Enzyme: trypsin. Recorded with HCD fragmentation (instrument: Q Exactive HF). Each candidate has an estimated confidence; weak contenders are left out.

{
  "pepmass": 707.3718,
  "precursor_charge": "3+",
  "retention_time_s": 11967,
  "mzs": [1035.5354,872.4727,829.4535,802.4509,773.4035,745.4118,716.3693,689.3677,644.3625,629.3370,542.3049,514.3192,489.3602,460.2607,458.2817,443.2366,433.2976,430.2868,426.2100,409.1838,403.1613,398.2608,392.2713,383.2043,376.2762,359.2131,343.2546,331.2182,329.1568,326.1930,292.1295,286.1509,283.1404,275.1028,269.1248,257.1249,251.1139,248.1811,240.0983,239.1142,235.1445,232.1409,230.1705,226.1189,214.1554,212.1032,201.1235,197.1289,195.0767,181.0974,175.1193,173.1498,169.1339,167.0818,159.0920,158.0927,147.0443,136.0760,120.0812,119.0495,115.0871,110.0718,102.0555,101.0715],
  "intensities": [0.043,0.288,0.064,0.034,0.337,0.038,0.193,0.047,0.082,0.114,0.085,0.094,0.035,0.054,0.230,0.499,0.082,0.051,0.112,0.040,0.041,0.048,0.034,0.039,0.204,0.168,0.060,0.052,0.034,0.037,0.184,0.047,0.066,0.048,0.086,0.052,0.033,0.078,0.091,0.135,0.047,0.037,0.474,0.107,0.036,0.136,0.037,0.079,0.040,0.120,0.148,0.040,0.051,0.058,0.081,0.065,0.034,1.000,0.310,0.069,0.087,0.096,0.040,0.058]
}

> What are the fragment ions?
175.1193 = y1; 232.1409 = y2; 443.2366 = y4; 542.3049 = y5; 629.3370 = y6; 716.3693 = y7; 829.4535 = y8; 359.2131 = b1; 458.2817 = b2; 644.3625 = b3; 773.4035 = b4; 872.4727 = b5; 1035.5354 = b6; 158.0927 = y1-17; 329.1568 = y3-17; 426.2100 = y4-17; 331.2182 = a1; 430.2868 = a2; 745.4118 = a4; 169.1339 = internal-VP-28; 197.1289 = internal-VP; 201.1235 = internal-LS; 212.1032 = internal-PN; 257.1249 = internal-QQ; 269.1248 = internal-PNG; 292.1295 = internal-YQ; 101.0715 = imm(Q); 102.0555 = imm(E); 136.0760 = imm(Y); 159.0920 = imm(W); 230.1705 = tag ion

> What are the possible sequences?
[+229.1629]-EVWEVYQQLSSVPNGR
Certainty: 99%

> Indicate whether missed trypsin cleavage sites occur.
Missed cleavages: none.